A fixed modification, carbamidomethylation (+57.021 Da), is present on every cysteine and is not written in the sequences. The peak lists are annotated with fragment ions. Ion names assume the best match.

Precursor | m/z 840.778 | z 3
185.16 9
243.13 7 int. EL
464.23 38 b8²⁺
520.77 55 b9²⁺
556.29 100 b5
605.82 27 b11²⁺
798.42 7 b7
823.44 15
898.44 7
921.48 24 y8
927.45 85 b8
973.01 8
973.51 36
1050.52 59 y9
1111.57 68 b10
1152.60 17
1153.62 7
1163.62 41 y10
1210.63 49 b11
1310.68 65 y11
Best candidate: RGQDVELELAVFLEETLSKESK
Posterior probability: 90%
Calculated mass: 2519.3119 Da; Matched intensity: 86%; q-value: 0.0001; From protein: Curved DNA-binding protein (cbpA, Q88DH7); Protein positions: 130-151; Neutral mass: 2519.312 Da; Residues the ladder does not order: R1-V5, E6-L7, E15-K22

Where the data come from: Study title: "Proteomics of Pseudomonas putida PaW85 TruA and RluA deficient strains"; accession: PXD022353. The material is from Pseudomonas putida KT2440. Experimental condition: strain: PaW85 (KT2440 isogenic); material: whole cells; genotype: truA deletion; medium: M9 glucose + casamino acids; time: mid-log phase. The peptides come from proteins digested with trypsin. Run on LTQ Orbitrap XL.